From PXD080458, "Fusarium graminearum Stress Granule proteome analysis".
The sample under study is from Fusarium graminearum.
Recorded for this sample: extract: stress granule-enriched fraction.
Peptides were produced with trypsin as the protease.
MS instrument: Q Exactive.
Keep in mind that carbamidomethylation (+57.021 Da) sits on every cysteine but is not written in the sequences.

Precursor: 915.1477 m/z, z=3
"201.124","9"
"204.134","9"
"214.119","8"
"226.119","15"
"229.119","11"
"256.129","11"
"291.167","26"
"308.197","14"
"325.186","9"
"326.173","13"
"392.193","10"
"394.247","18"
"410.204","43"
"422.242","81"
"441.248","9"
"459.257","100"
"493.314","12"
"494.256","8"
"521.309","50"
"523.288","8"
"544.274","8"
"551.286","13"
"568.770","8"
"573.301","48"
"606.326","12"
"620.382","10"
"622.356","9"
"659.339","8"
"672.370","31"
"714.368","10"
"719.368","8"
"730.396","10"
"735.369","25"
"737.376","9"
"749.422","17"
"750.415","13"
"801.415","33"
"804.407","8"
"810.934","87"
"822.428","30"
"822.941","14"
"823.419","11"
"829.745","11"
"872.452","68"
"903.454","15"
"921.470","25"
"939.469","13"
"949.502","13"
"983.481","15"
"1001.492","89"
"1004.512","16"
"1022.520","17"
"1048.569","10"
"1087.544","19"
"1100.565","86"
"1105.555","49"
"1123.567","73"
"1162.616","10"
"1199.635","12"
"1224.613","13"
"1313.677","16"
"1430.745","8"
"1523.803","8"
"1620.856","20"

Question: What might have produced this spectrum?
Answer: PSPGAPVESVTTPPLNVVEAEVNPASGK, very high, 99%

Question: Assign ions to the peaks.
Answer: int VT = 201.124; y2 = 204.134; int NV = 214.119; int PGA = 226.119; int VE = 229.119; int PAS = 256.129; y3 = 291.167; int PPL = 308.197; int PLN = 325.186; int PVE = 326.173; b5-H2O = 392.193; b5 = 410.204; int PPLN = 422.242; y5-H2O = 441.248; y5 = 459.257; int PPLNV = 521.309; int PGAPVE = 551.286; y6 = 573.301; b7 = 606.326; int PPLNVV = 620.382; y7 = 672.370; b8 = 735.369; y8 = 801.415; y16^2+ = 810.934; y9 = 872.452; b10-H2O = 903.454; b10 = 921.470; y10-H2O = 983.481; y10 = 1001.492; b11-H2O = 1004.512; b11 = 1022.520; y11 = 1100.565; b12-H2O = 1105.555; b12 = 1123.567; y12 = 1199.635; y13 = 1313.677; b15 = 1430.745; y15 = 1523.803; y16 = 1620.856